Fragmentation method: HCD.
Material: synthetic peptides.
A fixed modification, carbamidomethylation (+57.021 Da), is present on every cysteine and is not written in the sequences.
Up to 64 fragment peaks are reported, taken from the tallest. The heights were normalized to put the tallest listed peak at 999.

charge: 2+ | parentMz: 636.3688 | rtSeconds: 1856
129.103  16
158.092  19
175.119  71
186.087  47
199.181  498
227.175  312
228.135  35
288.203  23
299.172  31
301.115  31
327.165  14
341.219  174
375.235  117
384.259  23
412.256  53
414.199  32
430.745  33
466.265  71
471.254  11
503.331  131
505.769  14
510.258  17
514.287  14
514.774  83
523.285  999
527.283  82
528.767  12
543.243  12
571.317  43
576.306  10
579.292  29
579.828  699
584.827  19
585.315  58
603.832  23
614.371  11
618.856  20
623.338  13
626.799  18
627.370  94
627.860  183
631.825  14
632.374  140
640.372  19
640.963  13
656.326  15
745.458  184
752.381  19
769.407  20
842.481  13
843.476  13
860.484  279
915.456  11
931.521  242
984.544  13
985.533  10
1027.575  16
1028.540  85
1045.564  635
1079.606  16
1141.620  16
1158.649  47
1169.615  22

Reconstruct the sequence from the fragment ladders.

Precursor (2+) at m/z 636.3688: neutral mass 1270.723 Da.

y series, C-terminal end first, starting from the mass of water plus a proton (19.018):
y1 175.119: +156.101 = R
y2 288.203: +113.084 = L/I
y3 375.235: +87.032 = S
y4 503.331: +128.096 = K
y5 632.374: +129.043 = E
y6 745.458: +113.084 = L/I
y7 860.484: +115.026 = D
y8 931.521: +71.037 = A
y9 1045.564: +114.043 = N
y10 1158.649: +113.085 = L/I
What remains between the final y ion and the whole peptide (MH+)? 113.08 = L/I

b ions read from the N-terminal end; the starting point is a proton (1.007):
b2 227.175: +226.168 = maybe L/I + L/I
b3 341.219: +114.044 = N
b4 412.256: +71.037 = A
b5 527.283: +115.027 = D
b6 640.372: +113.089 = L/I
b7 769.407: +129.035 = E
b9 984.544: +215.137 = perhaps K + S (order unknown)
(MH+ - H2O) less the final b ion: 269.18 = perhaps L/I + R (order unknown)

Record: peptide ILNADLEKSIR, matched; mass 1270.725 Da, calculated. These steps cannot tell L from I.

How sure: 99%
Marked peaks:
y_1-17 158.092
y_1 175.119
int(NA) 186.087
a_2 199.181
b_2 227.175
int(LN) 228.135
y_2 288.203
int(LNA) 299.172
int(NAD) 301.115
b_3 341.219
y_3 375.235
a_4 384.259
b_4 412.256
int(LNAD) 414.199
y_7^2 430.745
y_8^2 466.265
y_4 503.331
b_5-17 510.258
y_9-17^2 514.774
y_9^2 523.285
b_5 527.283
y_10-17^2 571.317
y_10^2 579.828
b_6-17 623.338
precursor-18^2 627.370
precursor-17^2 627.860
y_5 632.374
b_6 640.372
y_6 745.458
b_7-17 752.381
b_7 769.407
y_7-18 842.481
y_7 860.484
y_8 931.521
b_9 984.544
y_9-17 1028.540
y_9 1045.564
b_10-18 1079.606
y_10-17 1141.620
y_10 1158.649